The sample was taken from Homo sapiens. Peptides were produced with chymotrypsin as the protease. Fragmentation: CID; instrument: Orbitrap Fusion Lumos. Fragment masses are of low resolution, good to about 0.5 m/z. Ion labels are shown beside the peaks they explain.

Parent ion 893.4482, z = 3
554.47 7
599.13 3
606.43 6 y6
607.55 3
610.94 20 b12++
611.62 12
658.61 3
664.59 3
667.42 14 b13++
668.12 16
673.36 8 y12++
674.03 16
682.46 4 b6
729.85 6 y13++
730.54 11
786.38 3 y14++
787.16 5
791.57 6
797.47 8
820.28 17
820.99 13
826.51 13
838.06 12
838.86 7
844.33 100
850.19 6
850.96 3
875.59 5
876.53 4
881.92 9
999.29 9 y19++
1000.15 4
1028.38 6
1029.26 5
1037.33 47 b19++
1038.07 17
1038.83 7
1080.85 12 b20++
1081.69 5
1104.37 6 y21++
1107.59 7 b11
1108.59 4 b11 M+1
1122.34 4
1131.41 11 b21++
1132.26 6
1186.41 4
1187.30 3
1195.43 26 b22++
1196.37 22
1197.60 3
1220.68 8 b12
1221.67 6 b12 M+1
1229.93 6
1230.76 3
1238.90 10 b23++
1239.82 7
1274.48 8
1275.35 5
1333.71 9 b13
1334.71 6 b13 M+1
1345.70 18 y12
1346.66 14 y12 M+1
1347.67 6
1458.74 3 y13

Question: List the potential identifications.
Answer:
  QQNTPIGDGPVLLPDNHYLSTQSAL, probability 99%

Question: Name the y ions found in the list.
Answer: y6, y12, y13, y14, y19 and y21.

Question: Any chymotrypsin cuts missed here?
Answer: 3: after L12, Y18 and L19.

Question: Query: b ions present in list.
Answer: b6, b11, b12, b13, b19, b20, b21, b22 and b23.

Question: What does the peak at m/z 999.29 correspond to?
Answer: Ion y19++ is the peak at m/z 999.29: the last 19 residues (GDGPVLLPDNHYLSTQSAL), charge 2+.